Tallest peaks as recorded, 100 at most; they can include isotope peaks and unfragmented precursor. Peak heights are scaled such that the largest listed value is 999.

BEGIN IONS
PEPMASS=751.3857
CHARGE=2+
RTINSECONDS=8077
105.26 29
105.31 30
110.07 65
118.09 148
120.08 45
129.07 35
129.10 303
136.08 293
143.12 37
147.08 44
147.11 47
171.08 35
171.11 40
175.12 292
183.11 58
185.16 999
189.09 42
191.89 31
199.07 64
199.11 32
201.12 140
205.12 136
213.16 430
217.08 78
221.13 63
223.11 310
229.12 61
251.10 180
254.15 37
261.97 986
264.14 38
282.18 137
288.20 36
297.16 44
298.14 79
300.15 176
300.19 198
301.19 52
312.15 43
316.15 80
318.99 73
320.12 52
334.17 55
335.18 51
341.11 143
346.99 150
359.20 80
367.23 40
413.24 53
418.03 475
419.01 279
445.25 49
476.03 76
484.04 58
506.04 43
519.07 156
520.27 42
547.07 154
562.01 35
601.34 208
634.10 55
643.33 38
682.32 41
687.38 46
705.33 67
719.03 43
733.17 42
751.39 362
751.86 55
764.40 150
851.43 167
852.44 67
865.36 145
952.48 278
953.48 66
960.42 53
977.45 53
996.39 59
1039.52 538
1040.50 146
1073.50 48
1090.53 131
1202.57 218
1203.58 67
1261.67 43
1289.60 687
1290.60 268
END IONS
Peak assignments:
  175.12 y1 +R
  288.20 y2 +I
  601.34 y5 +NQA
  764.40 y6 +Y
  851.43 y7 +S
  952.48 y8 +T
  1039.52 y9 +S
  520.27 y9++
  1202.57 y10 +Y
  1289.60 y11 +S
  213.16 b2 +VI
  300.19 b3 +S
  282.18 b3-H2O
  445.25 b4-H2O
  185.16 a2
  171.08 internal ST-H2O
  183.11 internal IS-H2O
  189.09 internal ST
  201.12 internal IS
  223.11 internal SY-CO
  251.10 internal SY
  136.08 immonium Y
  852.44 y7 13C
  953.48 y8 13C
  1203.58 y10 13C
  1290.60 y11 13C
Interpretation: VISYSTSYNQAIR, 99%
Modified residues: none; Calculated mass: 1500.7573 Da; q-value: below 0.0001; Precursor neutral mass: 1500.757 Da

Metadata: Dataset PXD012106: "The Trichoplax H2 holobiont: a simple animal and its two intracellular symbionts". The origin of the sample is Trichoplax sp. H2. The sample: material: whole animals. The digesting enzyme was trypsin. Instrument = Q Exactive; fragmentation = HCD.